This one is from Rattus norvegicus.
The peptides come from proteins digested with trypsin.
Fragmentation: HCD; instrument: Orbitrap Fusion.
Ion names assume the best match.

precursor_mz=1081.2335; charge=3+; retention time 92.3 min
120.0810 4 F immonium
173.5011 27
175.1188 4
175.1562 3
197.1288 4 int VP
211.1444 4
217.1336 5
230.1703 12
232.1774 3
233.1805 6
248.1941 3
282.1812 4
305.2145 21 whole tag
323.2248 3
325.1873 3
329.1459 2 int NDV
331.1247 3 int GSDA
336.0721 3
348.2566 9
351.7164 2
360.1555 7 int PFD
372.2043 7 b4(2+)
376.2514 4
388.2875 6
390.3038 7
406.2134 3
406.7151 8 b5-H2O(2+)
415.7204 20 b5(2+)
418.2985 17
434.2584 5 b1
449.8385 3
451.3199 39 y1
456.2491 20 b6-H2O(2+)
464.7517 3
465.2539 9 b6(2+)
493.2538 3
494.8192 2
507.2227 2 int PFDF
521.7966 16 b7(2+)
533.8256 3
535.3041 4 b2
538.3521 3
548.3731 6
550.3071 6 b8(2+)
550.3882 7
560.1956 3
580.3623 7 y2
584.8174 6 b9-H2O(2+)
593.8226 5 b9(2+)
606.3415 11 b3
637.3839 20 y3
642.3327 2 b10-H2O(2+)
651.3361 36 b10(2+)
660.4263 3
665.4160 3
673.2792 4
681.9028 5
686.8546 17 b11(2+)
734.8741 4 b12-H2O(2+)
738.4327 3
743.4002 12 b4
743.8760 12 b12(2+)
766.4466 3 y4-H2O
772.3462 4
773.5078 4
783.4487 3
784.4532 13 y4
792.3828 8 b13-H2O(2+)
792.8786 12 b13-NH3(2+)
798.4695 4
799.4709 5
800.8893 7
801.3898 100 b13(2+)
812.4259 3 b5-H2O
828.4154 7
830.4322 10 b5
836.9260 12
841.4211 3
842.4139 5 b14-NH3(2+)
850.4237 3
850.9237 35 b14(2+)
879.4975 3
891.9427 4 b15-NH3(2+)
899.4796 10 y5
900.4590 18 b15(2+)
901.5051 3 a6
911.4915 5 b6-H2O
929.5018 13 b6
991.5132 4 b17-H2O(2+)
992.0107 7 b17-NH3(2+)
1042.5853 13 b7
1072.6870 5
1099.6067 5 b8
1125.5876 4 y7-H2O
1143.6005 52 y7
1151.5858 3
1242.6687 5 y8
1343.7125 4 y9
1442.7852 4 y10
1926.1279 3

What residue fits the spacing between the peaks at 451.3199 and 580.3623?
Gap of 129.0424 observed, consistent with residue mass 129.0426 for glutamate (E).

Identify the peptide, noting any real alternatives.
(tmtpro)-ETAHSVLGSDANDVVVTVPFDFGEK(tmtpro)
Confidence: confident
Runners-up: none close

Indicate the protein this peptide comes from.
Heat shock 70 kDa protein 14 (Hspa14, Q6AYB4), residues 126 to 150.

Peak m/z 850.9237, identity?
m/z 850.9237 is b14(2+): the first 14 residues (ETAHSVLGSDANDV), charge 2+.